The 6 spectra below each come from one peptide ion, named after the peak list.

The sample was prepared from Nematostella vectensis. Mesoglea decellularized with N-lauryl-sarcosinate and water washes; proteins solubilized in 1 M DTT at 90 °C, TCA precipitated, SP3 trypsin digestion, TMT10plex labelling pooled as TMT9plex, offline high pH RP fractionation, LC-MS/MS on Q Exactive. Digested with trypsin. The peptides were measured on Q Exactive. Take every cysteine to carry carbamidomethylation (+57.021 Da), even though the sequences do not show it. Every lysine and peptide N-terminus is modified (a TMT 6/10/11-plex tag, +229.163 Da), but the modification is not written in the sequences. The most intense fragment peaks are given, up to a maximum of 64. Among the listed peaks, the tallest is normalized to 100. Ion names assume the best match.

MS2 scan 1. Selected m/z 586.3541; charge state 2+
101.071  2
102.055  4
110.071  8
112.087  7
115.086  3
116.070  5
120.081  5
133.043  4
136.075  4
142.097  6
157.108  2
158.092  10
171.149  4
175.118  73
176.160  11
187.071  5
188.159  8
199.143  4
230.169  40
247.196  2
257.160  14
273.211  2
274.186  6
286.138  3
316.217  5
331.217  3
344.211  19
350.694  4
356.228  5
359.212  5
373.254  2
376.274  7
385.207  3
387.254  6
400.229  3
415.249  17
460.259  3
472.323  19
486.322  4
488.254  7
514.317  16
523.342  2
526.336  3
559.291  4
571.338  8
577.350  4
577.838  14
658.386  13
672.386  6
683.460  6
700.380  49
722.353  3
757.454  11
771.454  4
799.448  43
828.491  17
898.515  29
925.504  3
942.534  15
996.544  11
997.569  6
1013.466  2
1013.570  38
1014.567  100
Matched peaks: 175.118: y1+ +R | 274.186: y2+ +V | 373.254: y3+ +V | 472.323: y4+ +V | 658.386: y6+ +GE | 757.454: y7+ +V | 828.491: y8+ +A | 344.211: b1+ +N | 415.249: b2+ +A | 514.317: b3+ +V | 571.338: b4+ +G | 700.380: b5+ +E | 799.448: b6+ +V | 898.515: b7+ +V | 157.108: y1-H2O+ | 158.092: y1-NH3+ | 257.160: y2-NH3+ | 356.228: y3-NH3+ | 316.217: a1+ | 387.254: a2+ | 486.322: a3+ | 672.386: a5+ | 771.454: a6+ | 577.350: prec-H2O++ | 577.838: prec-NH3++ | 171.149: int VV-CO | 187.071: int GE | 199.143: int VV | 286.138: int VGE | 385.207: int VGEV | 102.055: imm(E) | 112.087: imm(R-NH3) | 230.169: cleaved tag
Peptide call: NAVGEVVVR
Estimated confidence: 0.99
Lower-ranked matches: none close
PTMs: only the fixed ones
Intensity explained: 62%
Bond coverage: 8 of 8
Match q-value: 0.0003
Order not shown by the fragments: none

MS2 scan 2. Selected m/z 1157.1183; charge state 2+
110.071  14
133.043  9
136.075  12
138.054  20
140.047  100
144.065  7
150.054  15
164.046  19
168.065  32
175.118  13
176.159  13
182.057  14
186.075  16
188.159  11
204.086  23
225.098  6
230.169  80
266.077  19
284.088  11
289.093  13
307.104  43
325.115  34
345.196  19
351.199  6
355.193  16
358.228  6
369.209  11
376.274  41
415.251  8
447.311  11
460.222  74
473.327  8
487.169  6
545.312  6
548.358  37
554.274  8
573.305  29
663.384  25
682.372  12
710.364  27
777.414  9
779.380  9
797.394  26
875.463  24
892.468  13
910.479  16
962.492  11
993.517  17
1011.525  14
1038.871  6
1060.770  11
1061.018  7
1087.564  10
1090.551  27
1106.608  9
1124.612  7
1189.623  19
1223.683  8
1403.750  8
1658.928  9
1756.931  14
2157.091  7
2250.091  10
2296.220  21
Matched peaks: 376.274: y1+ +K | 447.311: y2+ +A | 548.358: y3+ +T | 663.384: y4+ +D | 875.463: y6+ +PD | 962.492: y7+ +S | 1090.551: y9+ +GA | 1189.623: y10+ +V | 1403.750: y12+ +TI | 345.196: b1+ +D | 460.222: b2+ +D | 573.305: b3+ +I | 710.364: b4+ +H | 797.394: b5+ +S | 910.479: b6+ +L | 1011.525: b7+ +T | 1124.612: b8+ +I | 1223.683: b9+ +V | 779.380: b5-H2O+ | 892.468: b6-H2O+ | 993.517: b7-H2O+ | 1106.608: b8-H2O+ | 545.312: a3+ | 682.372: a4+ | 225.098: int HS | 415.251: int SLTI | 110.071: imm(H) | 230.169: cleaved tag
Peptide call: DDIHSLTIVGASPDDTAK
Estimated confidence: 0.99
Lower-ranked matches: none close
PTMs: only the fixed ones
Intensity explained: 50%
Bond coverage: 15 of 17
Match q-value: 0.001
Order not shown by the fragments: G10-A11, P13-D14

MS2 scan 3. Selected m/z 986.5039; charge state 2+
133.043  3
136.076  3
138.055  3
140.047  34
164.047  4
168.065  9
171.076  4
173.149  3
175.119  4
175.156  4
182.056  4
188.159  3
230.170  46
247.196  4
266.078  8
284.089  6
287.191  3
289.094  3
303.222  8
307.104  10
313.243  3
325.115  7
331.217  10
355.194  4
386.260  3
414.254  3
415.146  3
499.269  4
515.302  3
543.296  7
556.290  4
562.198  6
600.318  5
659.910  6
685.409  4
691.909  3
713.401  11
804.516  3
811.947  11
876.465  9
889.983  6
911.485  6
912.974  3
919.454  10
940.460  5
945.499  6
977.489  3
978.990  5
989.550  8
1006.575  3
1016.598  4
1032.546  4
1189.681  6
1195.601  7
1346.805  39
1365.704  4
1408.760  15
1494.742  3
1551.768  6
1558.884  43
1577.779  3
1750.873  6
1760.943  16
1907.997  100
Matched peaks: 562.198: y5+ | 919.454: y6+ +K | 1032.546: y7+ +I | 1195.601: y8+ +Y | 1365.704: y10+ +GI | 1494.742: y11+ +E | 331.217: b1+ +T | 940.460: b6+ | 811.947: b10++ | 912.974: b12++ +SD | 1577.779: y12-CH4SO+ | 414.254: b2-CH4SO+ | 543.296: b3-CH4SO+ | 600.318: b4-CH4SO+ | 713.401: b5-CH4SO+ | 876.465: b6-CH4SO+ | 989.550: b7-CH4SO+ | 1346.805: b8-CH4SO+ | 1558.884: b10-CH4SO+ | 1760.943: b12-CH4SO+ | 303.222: a1+ | 977.489: prec-H2O++ | 136.076: imm(Y) | 230.170: cleaved tag
Peptide call: TM(ox)EGIYIKPDSDE
Estimated confidence: 0.90
Lower-ranked matches: none close
PTMs: oxidation on M2
Intensity explained: 46%
Bond coverage: 9 of 12
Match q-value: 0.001
Order not shown by the fragments: G4-I5, P9-D10, S11-D12

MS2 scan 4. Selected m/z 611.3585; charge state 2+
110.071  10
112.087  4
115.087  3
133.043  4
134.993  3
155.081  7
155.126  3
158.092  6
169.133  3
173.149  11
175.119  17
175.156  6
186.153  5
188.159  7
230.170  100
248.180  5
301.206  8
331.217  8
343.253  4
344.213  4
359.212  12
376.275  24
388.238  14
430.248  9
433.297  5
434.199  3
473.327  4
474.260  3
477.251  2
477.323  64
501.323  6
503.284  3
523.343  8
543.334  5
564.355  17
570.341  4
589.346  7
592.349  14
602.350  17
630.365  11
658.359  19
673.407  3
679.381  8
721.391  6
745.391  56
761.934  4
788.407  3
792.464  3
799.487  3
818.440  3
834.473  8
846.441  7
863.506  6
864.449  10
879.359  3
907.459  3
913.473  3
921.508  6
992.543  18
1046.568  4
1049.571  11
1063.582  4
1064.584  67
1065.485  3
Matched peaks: 376.275: y1+ +K | 477.323: y2+ +T | 564.355: y3+ +S | 679.381: y4+ +D | 792.464: y5+ +L | 863.506: y6+ +A | 359.212: b1+ +E | 430.248: b2+ +A | 543.334: b3+ +L | 658.359: b4+ +D | 745.391: b5+ +S | 846.441: b6+ +T | 331.217: a1+ | 630.365: a4+ | 818.440: a6+ | 602.350: prec-H2O++ | 230.170: cleaved tag
Peptide call: EALDSTK
Estimated confidence: 0.99
Lower-ranked matches: none close
PTMs: only the fixed ones
Intensity explained: 52%
Bond coverage: 6 of 6
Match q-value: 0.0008
Order not shown by the fragments: none

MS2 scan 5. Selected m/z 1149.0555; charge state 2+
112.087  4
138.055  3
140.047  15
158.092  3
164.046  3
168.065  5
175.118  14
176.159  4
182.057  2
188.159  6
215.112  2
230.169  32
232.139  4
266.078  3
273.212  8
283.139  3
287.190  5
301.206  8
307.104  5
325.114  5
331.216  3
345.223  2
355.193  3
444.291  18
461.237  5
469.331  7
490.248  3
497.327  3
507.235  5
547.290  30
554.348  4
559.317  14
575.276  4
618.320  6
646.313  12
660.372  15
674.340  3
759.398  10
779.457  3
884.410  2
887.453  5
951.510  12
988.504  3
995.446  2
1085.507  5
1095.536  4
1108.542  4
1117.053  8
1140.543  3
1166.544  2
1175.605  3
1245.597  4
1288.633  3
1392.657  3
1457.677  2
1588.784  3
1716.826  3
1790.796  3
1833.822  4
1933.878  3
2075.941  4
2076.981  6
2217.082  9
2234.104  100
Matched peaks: 175.118: y1+ +R | 232.139: y2+ +G | 345.223: y3+ +L | 444.291: y4+ +V | 559.317: y5+ +D | 674.340: y6+ +D | 301.206: b1+ +A | 461.237: b2+ +C | 575.276: b4+ +GG | 646.313: b5+ +A | 759.398: b6+ +I | 887.453: b7+ +Q | 988.504: b8+ +T | 1288.633: b11+ +SVN | 158.092: y1-NH3+ | 215.112: y2-NH3+ | 1245.597: y12-CH4SO+ | 273.212: a1+ | 618.320: a5+ | 1117.053: prec-CH4SO++ | 1140.543: prec-NH3++ | 112.087: imm(R-NH3) | 230.169: cleaved tag
Peptide call: ACGGAIQTSVNSM(ox)TDDVLGR
Estimated confidence: 0.99
Lower-ranked matches: none close
PTMs: oxidation on M13
Intensity explained: 36%
Bond coverage: 14 of 19
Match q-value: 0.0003
Order not shown by the fragments: S9-N11, S12-T14

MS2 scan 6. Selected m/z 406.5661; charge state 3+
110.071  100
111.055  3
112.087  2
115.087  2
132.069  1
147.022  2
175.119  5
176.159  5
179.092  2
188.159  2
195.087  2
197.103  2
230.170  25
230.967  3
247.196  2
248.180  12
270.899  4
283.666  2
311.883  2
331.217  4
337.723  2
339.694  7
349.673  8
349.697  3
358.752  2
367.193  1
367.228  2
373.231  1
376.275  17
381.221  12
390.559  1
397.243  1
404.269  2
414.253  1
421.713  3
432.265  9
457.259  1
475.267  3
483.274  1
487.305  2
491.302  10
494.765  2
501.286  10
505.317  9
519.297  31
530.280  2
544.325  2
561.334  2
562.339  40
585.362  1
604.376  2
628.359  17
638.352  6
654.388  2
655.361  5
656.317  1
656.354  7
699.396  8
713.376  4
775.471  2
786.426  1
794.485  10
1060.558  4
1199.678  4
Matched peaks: 376.275: y1+ +K | 505.317: y2+ +E | 562.339: y3+ +G | 699.396: y4+ +H | 786.426: y5+ +S | 331.217: b1+ +T | 432.265: b2+ +T | 519.297: b3+ +S | 656.354: b4+ +H | 713.376: b5+ +G | 421.713: b6++ +E | 487.305: y2-H2O+ | 544.325: y3-H2O+ | 414.253: b2-H2O+ | 501.286: b3-H2O+ | 404.269: a2+ | 491.302: a3+ | 628.359: a4+ | 195.087: int HG | 110.071: imm(H) | 230.170: cleaved tag
Peptide call: TTSHGEK
Estimated confidence: 0.90
Lower-ranked matches: none close
PTMs: only the fixed ones
Intensity explained: 68%
Bond coverage: 6 of 6
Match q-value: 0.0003
Order not shown by the fragments: none